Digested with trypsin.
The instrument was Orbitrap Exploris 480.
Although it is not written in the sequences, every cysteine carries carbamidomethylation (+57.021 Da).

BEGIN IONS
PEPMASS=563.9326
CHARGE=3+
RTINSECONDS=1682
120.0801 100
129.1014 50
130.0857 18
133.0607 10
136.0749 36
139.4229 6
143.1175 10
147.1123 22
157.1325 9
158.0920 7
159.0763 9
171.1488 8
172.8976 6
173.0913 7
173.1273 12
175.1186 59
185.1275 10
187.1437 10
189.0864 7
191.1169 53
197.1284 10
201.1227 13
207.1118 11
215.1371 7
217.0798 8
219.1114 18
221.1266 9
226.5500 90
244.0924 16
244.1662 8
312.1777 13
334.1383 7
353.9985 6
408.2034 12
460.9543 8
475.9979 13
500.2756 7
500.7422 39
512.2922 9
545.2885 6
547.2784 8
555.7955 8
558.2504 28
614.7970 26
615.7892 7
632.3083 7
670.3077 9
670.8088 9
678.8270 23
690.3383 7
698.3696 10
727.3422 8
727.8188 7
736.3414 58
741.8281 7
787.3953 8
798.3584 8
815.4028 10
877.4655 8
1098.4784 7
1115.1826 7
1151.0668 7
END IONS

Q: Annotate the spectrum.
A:
y1 +R: 175.1186
y6: 815.4028
y6(2+): 408.2034
y8(2+) +NA: 500.7422
y9(2+) +D: 558.2504
y10(2+) +I: 614.7970
y11(2+) +Q: 678.8270
y12(2+) +D: 736.3414
b2 +AF: 219.1114
b3 +D: 334.1383
y1-NH3: 158.0920
y9-NH3: 1098.4784
y11-NH3(2+): 670.3077
y12-H2O(2+): 727.3422
y12-NH3(2+): 727.8188
a2: 191.1169
int. DQ: 244.0924
imm(F): 120.0801
y11-NH3(2+) isotope: 670.8088

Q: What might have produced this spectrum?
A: AFDQIDNAPEERQ[Deamidated]R (0.95)

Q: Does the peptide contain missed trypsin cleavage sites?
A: Cleavage was missed after R12, for a total of 1.

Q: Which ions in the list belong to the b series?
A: b2 and b3.

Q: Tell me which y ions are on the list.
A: y1, y6, y8, y9, y10, y11 and y12.

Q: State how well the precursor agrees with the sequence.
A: The m/z should be 563.9324 in theory, so the error is +0.3 ppm.